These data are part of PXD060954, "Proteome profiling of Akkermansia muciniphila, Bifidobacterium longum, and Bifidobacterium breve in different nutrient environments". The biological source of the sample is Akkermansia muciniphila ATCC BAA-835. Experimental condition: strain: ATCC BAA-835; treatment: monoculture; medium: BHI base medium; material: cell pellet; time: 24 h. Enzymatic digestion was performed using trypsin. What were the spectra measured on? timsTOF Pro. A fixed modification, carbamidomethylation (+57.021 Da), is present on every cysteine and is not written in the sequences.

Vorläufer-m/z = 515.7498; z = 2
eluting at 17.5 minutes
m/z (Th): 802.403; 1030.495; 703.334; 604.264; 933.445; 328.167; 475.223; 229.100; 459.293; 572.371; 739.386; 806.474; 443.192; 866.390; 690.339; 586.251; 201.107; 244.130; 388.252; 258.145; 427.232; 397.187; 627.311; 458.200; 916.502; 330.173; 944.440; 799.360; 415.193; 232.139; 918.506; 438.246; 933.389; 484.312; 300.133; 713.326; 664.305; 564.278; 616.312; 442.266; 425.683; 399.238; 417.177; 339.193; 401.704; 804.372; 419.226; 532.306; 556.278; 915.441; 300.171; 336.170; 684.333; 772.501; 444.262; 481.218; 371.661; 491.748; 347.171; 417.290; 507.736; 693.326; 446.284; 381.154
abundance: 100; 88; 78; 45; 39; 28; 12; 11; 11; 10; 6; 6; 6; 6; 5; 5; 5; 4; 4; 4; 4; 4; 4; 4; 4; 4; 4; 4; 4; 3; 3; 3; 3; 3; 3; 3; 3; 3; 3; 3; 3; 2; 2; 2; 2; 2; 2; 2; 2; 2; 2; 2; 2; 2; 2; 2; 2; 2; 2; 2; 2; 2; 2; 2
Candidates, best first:
1. PMVVEQDGR (confidence 99%)
Mods: none
Formula: C42H71N13O15S
Calculated mass: 1029.4913 Da
Precursor mass error: -6.1 ppm
Matched intensity: 75%
Backbone bonds with an ion: 7 of 8
Taxon: Akkermansia muciniphila
Peptide ends: one end was not made by the enzyme
Order not shown by the fragments: G8-R9
Labelled peaks: 232.139 [y2 +GR]; 347.171 [y3 +D]; 475.223 [y4 +Q]; 604.264 [y5 +E]; 703.334 [y6 +V]; 802.403 [y7 +V]; 401.704 [y7++]; 933.445 [y8 +M]; 229.100 [b2 +PM]; 328.167 [b3 +V]; 427.232 [b4 +V]; 556.278 [b5 +E]; 684.333 [b6 +Q]; 799.360 [b7 +D]; 458.200 [y4-NH3]; 586.251 [y5-H2O]; 915.441 [y8-H2O]; 201.107 [a2]; 300.171 [a3]; 399.238 [a4]; 1030.495 [parent]